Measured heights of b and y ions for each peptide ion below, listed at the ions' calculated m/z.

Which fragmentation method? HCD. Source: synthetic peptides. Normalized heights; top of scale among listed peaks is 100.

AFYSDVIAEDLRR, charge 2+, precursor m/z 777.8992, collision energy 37
175.1190 100 y1
219.1128 82 b2
380.2090 10 y6++
382.1761 25 b3
436.7511 17 y7++
444.3041 50 y3
469.2082 5 b4
486.2853 94 y8++
543.7988 8 y9++
559.3311 15 y4
584.2351 18 b5
587.3148 17 y10++
668.8464 37 y11++
683.3035 11 b6
688.3737 8 y5
742.3806 66 y12++
759.4108 22 y6
872.4948 15 y7
971.5632 9 y8
1086.5902 7 y9
1173.6222 13 y10
1336.6855 6 y11
1380.6794 8 b12

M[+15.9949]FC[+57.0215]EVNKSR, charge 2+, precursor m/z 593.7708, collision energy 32
175.1190 15 y1
262.1510 20 y2
295.1111 17 b2
366.7036 2 y6++
390.2459 12 y3
446.7189 36 y7++
455.1418 18 b3
504.2889 38 y4
520.2531 18 y8++
584.1843 7 b4
603.3573 34 y5
683.2527 3 b5
732.3999 48 y6
892.4305 100 y7
1039.4989 17 y8

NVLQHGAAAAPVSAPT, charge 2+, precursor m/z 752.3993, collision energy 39
120.0655 1 y1
214.1186 10 b2
217.1183 100 y2
288.1554 3 y3
327.2027 6 b3
375.1874 1 y4
396.2116 1 b8++
431.7301 2 b9++
455.2613 2 b4
467.2487 1 b10++
515.7751 1 b11++
571.3086 1 y6
592.3202 5 b5
649.3416 7 b6
720.3787 10 b7
791.4158 10 b8
862.4530 12 b9
933.4901 14 b10
1030.5428 1 b11
1129.6113 1 b12
1216.6433 1 b13
1287.6804 1 b14

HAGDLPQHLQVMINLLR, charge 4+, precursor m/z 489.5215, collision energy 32
175.1190 14 y1
209.1033 10 b2
288.2030 29 y2
381.1517 10 b4
401.2871 11 y3
428.7067 16 b8++
485.2487 21 b9++
494.2358 5 b5
515.3300 53 y4
549.2780 100 b10++
598.8122 55 b11++
628.4141 39 y5
664.3324 8 b12++
719.3471 6 b7
759.4545 10 y6

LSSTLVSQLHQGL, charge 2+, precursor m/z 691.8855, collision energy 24
132.1019 6 y1
189.1234 4 y2
201.1234 17 b2
317.1819 7 y3
389.2031 13 b4
454.2408 18 y4
497.7876 3 y9++
502.2871 19 b5
548.3115 2 y10++
567.3250 19 y5
591.8275 9 y11++
597.8275 4 b11++
601.3555 17 b6
626.3383 9 b12++
635.3435 6 y12++
688.3876 3 b7
695.3835 15 y6
782.4155 100 y7
816.4462 5 b8
881.4839 71 y8
929.5302 3 b9
994.5680 23 y9
1066.5891 5 b10
1095.6157 9 y10
1182.6477 15 y11
1269.6797 6 y12

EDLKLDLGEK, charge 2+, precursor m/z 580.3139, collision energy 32
147.1128 39 y1
245.0768 39 b2
276.1554 8 y2
333.1768 25 y3
358.1609 7 b3
401.7371 22 y7++
446.2609 71 y4
458.2791 70 y8++
486.2558 3 b4
515.7926 18 y9++
561.2878 37 y5
599.3399 6 b5
674.3719 100 y6
714.3668 18 b6
802.4669 46 y7
827.4509 3 b7
884.4724 3 b8
915.5510 16 y8
1013.5150 5 b9
1030.5779 3 y9